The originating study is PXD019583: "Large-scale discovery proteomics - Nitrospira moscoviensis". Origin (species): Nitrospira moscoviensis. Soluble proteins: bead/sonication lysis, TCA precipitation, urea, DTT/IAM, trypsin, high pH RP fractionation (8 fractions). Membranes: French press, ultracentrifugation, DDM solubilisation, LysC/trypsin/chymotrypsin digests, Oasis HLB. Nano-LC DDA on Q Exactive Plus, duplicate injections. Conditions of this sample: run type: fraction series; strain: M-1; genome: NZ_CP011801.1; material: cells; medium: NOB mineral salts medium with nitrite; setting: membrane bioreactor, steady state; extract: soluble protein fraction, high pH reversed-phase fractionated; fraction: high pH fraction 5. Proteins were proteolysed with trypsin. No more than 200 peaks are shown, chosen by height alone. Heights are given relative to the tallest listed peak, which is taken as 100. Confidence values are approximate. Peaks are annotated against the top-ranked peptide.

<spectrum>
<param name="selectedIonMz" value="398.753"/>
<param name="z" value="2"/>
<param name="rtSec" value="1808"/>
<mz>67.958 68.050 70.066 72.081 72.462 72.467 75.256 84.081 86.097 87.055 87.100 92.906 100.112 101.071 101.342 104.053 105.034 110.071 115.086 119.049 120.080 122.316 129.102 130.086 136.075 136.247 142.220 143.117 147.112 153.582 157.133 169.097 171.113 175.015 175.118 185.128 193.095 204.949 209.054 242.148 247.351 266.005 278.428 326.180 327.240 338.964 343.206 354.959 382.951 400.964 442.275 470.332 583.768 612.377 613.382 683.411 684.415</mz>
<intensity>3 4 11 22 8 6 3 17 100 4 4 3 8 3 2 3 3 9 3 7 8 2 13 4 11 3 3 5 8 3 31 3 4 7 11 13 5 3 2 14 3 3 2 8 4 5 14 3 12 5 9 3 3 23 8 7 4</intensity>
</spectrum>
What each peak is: 175.118 (y1) | 343.206 (y3) | 442.275 (y4) | 612.377 (y6) | 683.411 (y7) | 185.128 (b2) | 242.148 (b3) | 326.180 (y3-NH3) | 157.133 (a2) | 143.117 (internal GL-CO) | 169.097 (internal PA) | 171.113 (internal GL) | 70.066 (P immonium) | 72.081 (V immonium) | 86.097 (L/I immonium) | 87.100 (L/I immonium 13C) | 613.382 (y6 13C) | 684.415 (y7 13C)
Rank 1: LAGLVPAR, 99%
Mods: none | Elemental formula: C36H65N11O9 | Calculated mass: 795.4967 Da | Share of listed intensity explained: 59% | Bonds covered: 6 of 7 | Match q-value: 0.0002 | Protein's organism: Nitrospira moscoviensis | Observed mass: 795.491 Da | Order not fixed by the main ion series: P6-A7